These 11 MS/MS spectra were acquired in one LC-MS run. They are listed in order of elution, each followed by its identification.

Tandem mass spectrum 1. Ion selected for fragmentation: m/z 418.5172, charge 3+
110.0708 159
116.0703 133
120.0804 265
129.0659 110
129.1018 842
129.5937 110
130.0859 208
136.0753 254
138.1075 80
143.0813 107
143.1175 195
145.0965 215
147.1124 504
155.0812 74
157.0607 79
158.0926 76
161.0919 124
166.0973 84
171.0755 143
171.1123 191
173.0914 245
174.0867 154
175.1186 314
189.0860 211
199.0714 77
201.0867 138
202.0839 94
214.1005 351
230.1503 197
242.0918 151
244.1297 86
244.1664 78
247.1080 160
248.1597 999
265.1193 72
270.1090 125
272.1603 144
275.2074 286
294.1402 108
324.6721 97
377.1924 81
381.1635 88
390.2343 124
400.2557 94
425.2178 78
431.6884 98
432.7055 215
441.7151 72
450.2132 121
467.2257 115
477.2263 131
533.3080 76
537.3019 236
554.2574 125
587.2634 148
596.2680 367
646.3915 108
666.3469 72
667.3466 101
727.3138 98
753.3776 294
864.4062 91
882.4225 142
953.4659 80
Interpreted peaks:
175.1186	y1 +R
450.2132	y3 +TC[+71.0371]
294.1402	y4^2+ +H
381.1635	y5^2+ +C[+71.0371]
431.6884	y6^2+ +T
158.0926	y1-NH3
265.1193	a2
110.0708	imm H
136.0753	imm Y
Interpretation: EYVTC[+71.0371]HTC[+71.0371]R
Probability: 0.90
Species: Homo sapiens
Further peaks fit a co-eluting peptide: NSTAESEFDKK [z=3] - y1 147.1124, b2 202.0839, y2 275.2074, y3 390.2343, y4 537.3019, y5 666.3469, y6 753.3776, y7 882.4225

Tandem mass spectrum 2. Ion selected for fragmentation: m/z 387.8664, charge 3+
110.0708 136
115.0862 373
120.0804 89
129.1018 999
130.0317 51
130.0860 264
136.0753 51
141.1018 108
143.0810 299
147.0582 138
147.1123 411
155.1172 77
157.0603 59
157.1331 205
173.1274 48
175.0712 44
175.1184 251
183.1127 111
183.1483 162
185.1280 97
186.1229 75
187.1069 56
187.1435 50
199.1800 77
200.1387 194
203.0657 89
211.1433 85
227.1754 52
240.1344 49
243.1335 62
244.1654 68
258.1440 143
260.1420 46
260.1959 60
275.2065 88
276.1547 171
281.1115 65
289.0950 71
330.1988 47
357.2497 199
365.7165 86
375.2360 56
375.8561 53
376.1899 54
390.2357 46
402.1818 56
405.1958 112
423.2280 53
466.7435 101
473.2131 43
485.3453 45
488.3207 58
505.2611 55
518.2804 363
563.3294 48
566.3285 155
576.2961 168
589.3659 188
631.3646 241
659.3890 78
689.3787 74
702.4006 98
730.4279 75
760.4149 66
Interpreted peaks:
147.1123	y1 +K
275.2065	y2 +K
390.2357	y3 +D
505.2611	y4 +D
576.2961	y5 +A
689.3787	y6 +L
760.4149	y7 +A
289.0950	b2 +NC[+71.0371]
402.1818	b3 +L
473.2131	b4 +A
129.1018	y1-H2O
130.0860	y1-NH3
187.1069	y3-NH3^2+
Interpretation: NC[+71.0371]LALADDKK
Probability: 0.90
Species: Homo sapiens

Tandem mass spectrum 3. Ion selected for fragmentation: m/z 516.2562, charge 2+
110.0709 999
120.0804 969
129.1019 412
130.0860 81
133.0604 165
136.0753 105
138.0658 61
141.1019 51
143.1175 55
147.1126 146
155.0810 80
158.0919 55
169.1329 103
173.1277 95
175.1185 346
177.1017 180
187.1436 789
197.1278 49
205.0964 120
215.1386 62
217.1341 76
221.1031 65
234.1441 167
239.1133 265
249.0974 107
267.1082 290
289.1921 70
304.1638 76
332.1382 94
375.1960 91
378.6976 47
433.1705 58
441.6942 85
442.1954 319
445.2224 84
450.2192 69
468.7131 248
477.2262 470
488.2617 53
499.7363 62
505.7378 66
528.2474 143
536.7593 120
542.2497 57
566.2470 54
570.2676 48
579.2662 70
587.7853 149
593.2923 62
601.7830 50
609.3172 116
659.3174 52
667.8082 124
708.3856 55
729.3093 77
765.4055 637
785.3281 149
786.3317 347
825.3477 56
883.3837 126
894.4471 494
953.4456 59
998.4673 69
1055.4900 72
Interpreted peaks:
175.1185	y1 +R
609.3172	y4 +FIC[+71.0371]
708.3856	y5 +V
765.4055	y6 +G
894.4471	y7 +E
267.1082	b2 +HE
570.2676	b5 +GVF
158.0919	y1-NH3
332.1382	y2-NH3
445.2224	y3-NH3
249.0974	b2-H2O
239.1133	a2
304.1638	internal-GVF
110.0709	imm H
120.0804	imm F
Interpretation: HEGVFIC[+71.0371]R
Probability: 0.90
Species: Homo sapiens

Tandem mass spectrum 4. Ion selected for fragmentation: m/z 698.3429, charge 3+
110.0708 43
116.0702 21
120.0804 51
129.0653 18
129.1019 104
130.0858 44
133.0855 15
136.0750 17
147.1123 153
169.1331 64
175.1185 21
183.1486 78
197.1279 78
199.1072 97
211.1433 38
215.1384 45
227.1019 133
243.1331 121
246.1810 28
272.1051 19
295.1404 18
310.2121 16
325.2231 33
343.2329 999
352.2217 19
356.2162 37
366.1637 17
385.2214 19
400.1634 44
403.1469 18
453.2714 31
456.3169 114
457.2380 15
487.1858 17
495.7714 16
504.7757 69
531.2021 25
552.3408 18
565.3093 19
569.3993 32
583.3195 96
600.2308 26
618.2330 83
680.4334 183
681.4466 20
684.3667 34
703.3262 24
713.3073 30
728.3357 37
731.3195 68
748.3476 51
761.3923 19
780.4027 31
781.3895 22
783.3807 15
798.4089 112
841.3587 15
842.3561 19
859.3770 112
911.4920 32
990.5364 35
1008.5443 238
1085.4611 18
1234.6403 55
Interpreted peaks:
147.1123	y1 +K
385.2214	y3 +HT
583.3195	y5 +PT
684.3667	y6 +T
798.4089	y7 +N
911.4920	y8 +I
1008.5443	y9 +P
504.7757	y9^2+
1234.6403	y11 +PE
403.1469	b3 +MPC[+71.0371]
531.2021	b4 +Q
618.2330	b5 +S
731.3195	b6 +L
859.3770	b7 +Q
129.1019	y1-H2O
130.0858	y1-NH3
116.0702	y2-NH3^2+
565.3093	y5-H2O
780.4027	y7-H2O
990.5364	y9-H2O
495.7714	y9-H2O^2+
600.2308	b5-H2O
713.3073	b6-H2O
842.3561	b7-NH3
703.3262	a6
400.1634	internal-PC[+71.0371]Q
457.2380	internal-QSLQ
728.3357	internal-PC[+71.0371]QSLQ
110.0708	imm H
Interpretation: MPC[+71.0371]QSLQPEPINTPTHTK
Probability: 0.90
Species: Homo sapiens

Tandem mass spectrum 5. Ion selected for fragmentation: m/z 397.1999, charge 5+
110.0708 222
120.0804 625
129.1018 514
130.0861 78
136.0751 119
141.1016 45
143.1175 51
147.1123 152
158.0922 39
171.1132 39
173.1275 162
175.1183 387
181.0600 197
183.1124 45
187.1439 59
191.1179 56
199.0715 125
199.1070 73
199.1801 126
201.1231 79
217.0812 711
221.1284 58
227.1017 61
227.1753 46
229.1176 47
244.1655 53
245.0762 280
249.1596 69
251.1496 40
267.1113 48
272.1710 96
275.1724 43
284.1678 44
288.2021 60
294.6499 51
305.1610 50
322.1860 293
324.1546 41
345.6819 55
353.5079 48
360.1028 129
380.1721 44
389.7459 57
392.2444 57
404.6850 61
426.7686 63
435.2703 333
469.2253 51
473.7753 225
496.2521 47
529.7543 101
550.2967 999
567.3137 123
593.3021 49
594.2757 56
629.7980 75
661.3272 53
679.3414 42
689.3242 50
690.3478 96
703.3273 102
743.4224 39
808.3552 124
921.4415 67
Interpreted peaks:
175.1183	y1 +R
808.3552	y6
404.6850	y6^2+
921.4415	y7 +I
529.7543	y8^2+ +H
353.5079	y8^3+
594.2757	y9^2+ +E
629.7980	y10^2+ +A
703.3273	y11^2+ +F
469.2253	y11^3+
158.0922	y1-NH3
294.6499	y4-H2O^2+
221.1284	a2
496.2521	precursor^4+
661.3272	precursor^3+
110.0708	imm H
120.0804	imm F
Interpretation: TFKTVFAEHISDEC[+71.0371]KR
Probability: 0.90
Species: Homo sapiens

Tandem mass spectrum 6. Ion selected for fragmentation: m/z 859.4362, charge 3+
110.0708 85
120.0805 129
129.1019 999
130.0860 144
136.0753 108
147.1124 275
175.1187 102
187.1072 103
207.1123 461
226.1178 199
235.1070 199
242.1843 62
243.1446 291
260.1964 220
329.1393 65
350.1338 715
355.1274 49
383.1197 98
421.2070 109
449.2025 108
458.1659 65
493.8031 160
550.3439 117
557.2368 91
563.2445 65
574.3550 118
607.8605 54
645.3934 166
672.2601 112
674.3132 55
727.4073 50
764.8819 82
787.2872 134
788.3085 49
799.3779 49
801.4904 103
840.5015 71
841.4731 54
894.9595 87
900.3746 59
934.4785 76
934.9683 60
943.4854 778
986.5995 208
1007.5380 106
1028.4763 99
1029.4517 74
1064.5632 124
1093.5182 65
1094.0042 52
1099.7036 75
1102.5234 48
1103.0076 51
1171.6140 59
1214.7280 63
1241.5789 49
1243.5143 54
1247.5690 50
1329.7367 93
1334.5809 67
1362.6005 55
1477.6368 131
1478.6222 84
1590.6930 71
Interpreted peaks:
147.1124	y1 +K
260.1964	y2 +L
574.3550	y6
645.3934	y7 +A
801.4904	y9 +GV
986.5995	y11 +KG
493.8031	y11^2+
550.3439	y12^2+ +L
1214.7280	y13 +D
607.8605	y13^2+
1329.7367	y14 +D
894.9595	y18^2+
943.4854	y19^2+ +P
1007.5380	y20^2+ +K
1064.5632	y21^2+ +N
1171.6140	y23^2+ +DV
235.1070	b2 +SF
350.1338	b3 +D
449.2025	b4 +V
563.2445	b5 +N
1247.5690	b11
1362.6005	b12 +D
1477.6368	b13 +D
1590.6930	b14 +L
1102.5234	b22^2+
129.1019	y1-H2O
130.0860	y1-NH3
242.1843	y2-H2O
840.5015	y10-H2O
841.4731	y10-NH3
934.4785	y19-H2O^2+
934.9683	y19-NH3^2+
674.3132	b6-NH3
1093.5182	b22-H2O^2+
1094.0042	b22-NH3^2+
207.1123	a2
421.2070	a4
243.1446	internal-NK
557.2368	internal-PGC[+71.0371]EV
120.0805	imm F
Interpretation: SFDVNKPGC[+71.0371]EVDDLKGGVAGGSILK
Probability: 0.90

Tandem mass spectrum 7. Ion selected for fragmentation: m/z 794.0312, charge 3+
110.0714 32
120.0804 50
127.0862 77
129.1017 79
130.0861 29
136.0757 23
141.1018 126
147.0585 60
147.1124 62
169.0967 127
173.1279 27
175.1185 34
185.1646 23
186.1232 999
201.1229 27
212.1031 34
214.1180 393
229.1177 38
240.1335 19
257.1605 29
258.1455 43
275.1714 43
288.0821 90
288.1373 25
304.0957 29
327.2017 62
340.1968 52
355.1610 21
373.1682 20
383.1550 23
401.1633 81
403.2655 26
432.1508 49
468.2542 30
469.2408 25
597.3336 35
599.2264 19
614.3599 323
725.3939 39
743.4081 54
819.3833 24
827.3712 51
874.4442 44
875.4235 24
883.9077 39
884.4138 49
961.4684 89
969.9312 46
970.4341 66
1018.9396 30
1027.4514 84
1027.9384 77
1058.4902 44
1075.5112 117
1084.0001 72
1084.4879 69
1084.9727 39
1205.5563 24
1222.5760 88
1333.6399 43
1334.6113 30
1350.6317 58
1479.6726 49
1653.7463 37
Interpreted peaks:
147.1124	y1 +K
275.1714	y2 +Q
403.2655	y3 +K
614.3599	y5 +PN
743.4081	y6 +E
874.4442	y7 +M
961.4684	y8 +S
1075.5112	y9 +N
1222.5760	y10 +F
1350.6317	y11 +Q
1479.6726	y12 +E
1653.7463	y13 +C[+71.0371]
827.3712	y13^2+
883.9077	y14^2+ +L
969.9312	y16^2+ +GD
1027.4514	y17^2+ +D
1084.0001	y18^2+ +I
214.1180	b2 +NV
327.2017	b3 +I
129.1017	y1-H2O
130.0861	y1-NH3
257.1605	y2-H2O
258.1455	y2-NH3
597.3336	y5-NH3
725.3939	y6-H2O
1058.4902	y9-NH3
1205.5563	y10-NH3
1333.6399	y11-NH3
1018.9396	y17-NH3^2+
186.1232	a2
201.1229	internal-ID-CO
212.1031	internal-PN
229.1177	internal-ID
288.0821	internal-DGD
288.1373	internal-LC[+71.0371]
304.0957	internal-C[+71.0371]E
340.1968	internal-PNK
401.1633	internal-IDGD
432.1508	internal-C[+71.0371]EQ
468.2542	internal-PNKQ
469.2408	internal-EPNK
120.0804	imm F
884.4138	y14^2+ isotope
970.4341	y16^2+ isotope
Interpretation: NVIDGDLC[+71.0371]EQFNSMEPNKQK
Probability: 0.90
Species: Homo sapiens

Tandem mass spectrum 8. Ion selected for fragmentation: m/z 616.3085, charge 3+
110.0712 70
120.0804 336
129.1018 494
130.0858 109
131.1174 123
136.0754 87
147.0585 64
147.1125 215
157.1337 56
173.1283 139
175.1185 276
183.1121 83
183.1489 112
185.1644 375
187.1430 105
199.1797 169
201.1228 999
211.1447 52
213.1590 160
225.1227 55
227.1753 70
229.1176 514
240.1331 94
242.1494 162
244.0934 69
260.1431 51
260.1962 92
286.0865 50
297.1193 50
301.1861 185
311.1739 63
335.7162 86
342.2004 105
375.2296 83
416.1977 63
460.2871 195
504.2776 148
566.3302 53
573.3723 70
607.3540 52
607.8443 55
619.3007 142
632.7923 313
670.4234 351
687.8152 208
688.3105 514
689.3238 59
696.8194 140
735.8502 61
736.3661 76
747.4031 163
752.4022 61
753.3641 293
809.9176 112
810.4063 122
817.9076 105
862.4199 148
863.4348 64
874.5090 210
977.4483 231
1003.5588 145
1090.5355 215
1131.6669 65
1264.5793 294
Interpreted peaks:
175.1185	y1 +R
375.2296	y3 +SI
504.2776	y4 +E
619.3007	y5 +D
747.4031	y6 +K
862.4199	y7 +D
977.4483	y8 +D
1090.5355	y9 +L
1264.5793	y10 +C[+71.0371]
632.7923	y10^2+
696.8194	y11^2+ +Q
753.3641	y12^2+ +L
229.1176	b2 +DL
342.2004	b3 +I
687.8152	y11-H2O^2+
688.3105	y11-NH3^2+
201.1228	a2
199.1797	internal-LI-CO
227.1753	internal-LI
242.1494	internal-LQ
416.1977	internal-LQC[+71.0371]
Interpretation: DLILQC[+71.0371]LDDKDESIR
Probability: 0.90
Species: Homo sapiens
Further peaks fit a co-eluting peptide: VLMENEKEGFPITALR [z=3] - b2 213.1590, y4 460.2871, y5 573.3723, y6 670.4234, y8 874.5090, y9 1003.5588

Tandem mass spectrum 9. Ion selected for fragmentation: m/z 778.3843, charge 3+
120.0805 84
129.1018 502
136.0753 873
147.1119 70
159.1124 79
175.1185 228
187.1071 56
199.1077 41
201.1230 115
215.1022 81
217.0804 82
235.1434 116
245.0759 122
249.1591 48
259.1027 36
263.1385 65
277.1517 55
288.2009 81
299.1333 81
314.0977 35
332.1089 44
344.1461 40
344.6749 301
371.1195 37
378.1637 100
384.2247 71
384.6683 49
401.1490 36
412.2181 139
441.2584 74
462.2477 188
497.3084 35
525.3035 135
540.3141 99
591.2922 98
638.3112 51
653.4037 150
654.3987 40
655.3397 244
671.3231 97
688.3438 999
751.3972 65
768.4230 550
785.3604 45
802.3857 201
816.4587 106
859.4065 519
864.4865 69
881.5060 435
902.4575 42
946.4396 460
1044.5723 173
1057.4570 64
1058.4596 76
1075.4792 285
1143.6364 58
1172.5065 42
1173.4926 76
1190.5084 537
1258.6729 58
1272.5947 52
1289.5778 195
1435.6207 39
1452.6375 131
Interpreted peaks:
175.1185	y1 +R
288.2009	y2 +L
462.2477	y3 +C[+71.0371]
591.2922	y4 +E
688.3438	y5 +P
344.6749	y5^2+
802.3857	y6 +N
859.4065	y7 +G
946.4396	y8 +S
1075.4792	y9 +E
1190.5084	y10 +D
1289.5778	y11 +V
1452.6375	y12 +Y
655.3397	b6
768.4230	b7 +I
881.5060	b8 +L
441.2584	b8^2+
1044.5723	b9 +Y
1143.6364	b10 +V
1258.6729	b11 +D
671.3231	y5-NH3
785.3604	y6-NH3
1058.4596	y9-NH3
1172.5065	y10-H2O
1435.6207	y12-NH3
638.3112	b6-NH3
751.3972	b7-NH3
864.4865	b8-NH3
201.1230	a2
187.1071	internal-VD-CO
215.1022	internal-VD
217.0804	internal-ES
235.1434	internal-YV-CO
245.0759	internal-DE
249.1591	internal-LY-CO
259.1027	internal-SGN
263.1385	internal-YV
277.1517	internal-LY
299.1333	internal-PSN
314.0977	internal-DES-H2O
332.1089	internal-DES
344.1461	internal-VDE
378.1637	internal-YVD
401.1490	internal-PEC[+71.0371]
412.2181	internal-PSNI
525.3035	internal-PSNIL
136.0753	imm Y
Interpretation: DLKPSNILYVDESGNPEC[+71.0371]LR
Probability: 0.90
Species: Homo sapiens

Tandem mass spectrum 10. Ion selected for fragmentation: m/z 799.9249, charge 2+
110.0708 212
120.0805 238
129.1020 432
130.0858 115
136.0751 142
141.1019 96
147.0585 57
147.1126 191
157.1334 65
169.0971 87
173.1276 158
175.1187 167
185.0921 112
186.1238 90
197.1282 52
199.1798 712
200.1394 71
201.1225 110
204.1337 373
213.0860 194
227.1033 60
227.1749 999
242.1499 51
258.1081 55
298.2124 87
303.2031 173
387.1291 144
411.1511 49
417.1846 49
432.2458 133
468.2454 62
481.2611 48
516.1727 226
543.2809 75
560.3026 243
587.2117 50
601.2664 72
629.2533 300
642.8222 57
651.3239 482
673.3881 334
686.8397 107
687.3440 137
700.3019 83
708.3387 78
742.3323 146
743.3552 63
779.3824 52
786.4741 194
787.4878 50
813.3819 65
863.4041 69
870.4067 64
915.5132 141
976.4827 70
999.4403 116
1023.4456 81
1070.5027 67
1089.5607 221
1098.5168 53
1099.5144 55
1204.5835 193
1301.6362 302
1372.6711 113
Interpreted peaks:
147.1126	y1 +K
204.1337	y2 +G
303.2031	y3 +V
432.2458	y4 +E
560.3026	y5 +Q
673.3881	y6 +I
786.4741	y7 +I
915.5132	y8 +E
1089.5607	y9 +C[+71.0371]
1204.5835	y10 +D
1301.6362	y11 +P
651.3239	y11^2+
1372.6711	y12 +A
686.8397	y12^2+
227.1749	b2 +LL
298.2124	b3 +A
813.3819	b7
129.1020	y1-H2O
130.0858	y1-NH3
186.1238	y2-H2O
543.2809	y5-NH3
199.1798	a2
141.1019	internal-AP-CO
169.0971	internal-AP
185.0921	internal-PD-CO
213.0860	internal-PD
242.1499	internal-IQ
258.1081	internal-QE
516.1727	internal-PDC[+71.0371]E
687.3440	y12^2+ isotope
Interpretation: LLAPDC[+71.0371]EIIQEVGK
Probability: 0.90
Species: Homo sapiens

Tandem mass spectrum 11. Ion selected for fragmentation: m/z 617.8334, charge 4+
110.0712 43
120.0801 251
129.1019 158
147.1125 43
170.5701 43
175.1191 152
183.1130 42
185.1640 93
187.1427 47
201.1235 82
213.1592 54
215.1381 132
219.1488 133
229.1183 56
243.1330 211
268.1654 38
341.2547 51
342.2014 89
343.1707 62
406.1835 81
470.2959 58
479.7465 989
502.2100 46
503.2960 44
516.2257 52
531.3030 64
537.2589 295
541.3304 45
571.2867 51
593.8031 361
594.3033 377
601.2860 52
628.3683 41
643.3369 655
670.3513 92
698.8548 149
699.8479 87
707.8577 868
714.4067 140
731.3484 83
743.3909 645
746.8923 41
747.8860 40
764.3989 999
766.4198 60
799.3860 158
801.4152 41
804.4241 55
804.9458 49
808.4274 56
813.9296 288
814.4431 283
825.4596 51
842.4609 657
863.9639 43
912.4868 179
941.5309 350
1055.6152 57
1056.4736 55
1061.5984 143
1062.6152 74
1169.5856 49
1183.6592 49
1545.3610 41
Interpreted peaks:
175.1191	y1 +R
406.1835	y3 +GC[+71.0371]
731.3484	y6 +DPL
479.7465	y8^2+ +AR
537.2589	y9^2+ +D
593.8031	y10^2+ +L
643.3369	y11^2+ +V
707.8577	y12^2+ +E
764.3989	y13^2+ +L
813.9296	y14^2+ +V
341.2547	b3 +KVI
470.2959	b4 +E
541.3304	b5 +A
628.3683	b6 +S
743.3909	b7 +D
842.4609	b8 +V
941.5309	b9 +V
1183.6592	b11 +LE
1056.4736	y9-NH3
1169.5856	y10-NH3
698.8548	y12-H2O^2+
185.1640	internal-VI-CO
201.1235	internal-EV-CO
213.1592	internal-VI
215.1381	internal-IE-CO
229.1183	internal-EV
243.1330	internal-IE
268.1654	internal-PLG
342.2014	internal-VIE
343.1707	internal-DAR
594.3033	y10^2+ isotope
Interpretation: KVIEASDVVLEVLDARDPLGC[+71.0371]R
Probability: 0.90
Species: Homo sapiens

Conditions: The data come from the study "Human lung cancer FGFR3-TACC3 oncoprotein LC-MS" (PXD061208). Source organism: Homo sapiens. Experimental condition: strain: A549; material: cell lysate immunoprecipitate; genotype: FGFR3 overexpression; extract: anti-FLAG immunoprecipitation. Proteolysis was carried out with trypsin. The fragmentation method was HCD, and the measurements were made on Orbitrap Exploris 480.